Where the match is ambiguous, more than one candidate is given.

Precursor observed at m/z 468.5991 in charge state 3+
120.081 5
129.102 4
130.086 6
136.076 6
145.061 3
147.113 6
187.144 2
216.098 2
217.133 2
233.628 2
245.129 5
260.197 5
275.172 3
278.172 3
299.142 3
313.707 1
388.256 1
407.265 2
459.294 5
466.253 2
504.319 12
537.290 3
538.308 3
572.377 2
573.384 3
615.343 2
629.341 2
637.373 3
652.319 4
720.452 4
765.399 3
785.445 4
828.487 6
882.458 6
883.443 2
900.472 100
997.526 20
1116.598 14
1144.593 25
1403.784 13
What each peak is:
900.472	b7+
1144.593	b9+
997.526	b8+
1116.598	a9+
1403.784	precursor+
504.319	y4+
147.113	y1+
882.458	b7-H2O+
130.086	y1-NH3+
120.081	imm F
260.197	y2+
245.129	int. PF
129.102	y1-H2O+
785.445	b6+
278.172	b4++
637.373	b5-NH3+
537.290	y9-H2O++
538.308	b4-NH3+
217.133	int. PF-CO
883.443	b7-NH3+
407.265	y3+
629.341	b10++
615.343	y10-H2O++
Candidate sequences:
#1 RRIEVMDPFIK 0.99
Elemental formula: C63H106N18O16S
Matched intensity: 82%
Cleavages seen: 6 of 10

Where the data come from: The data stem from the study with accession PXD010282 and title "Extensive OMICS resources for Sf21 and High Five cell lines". Species listed for the study: Spodoptera frugiperda and Trichoplusia ni. The sample: strain: High Five; material: cells; extract: tryptic peptides, high pH reversed-phase prefractionated; method: MaxQuant Andromeda peak list, HCD FTMS. Enzyme used for proteolysis: trypsin. The software merged each recognised isotope cluster into one peak at charge 1.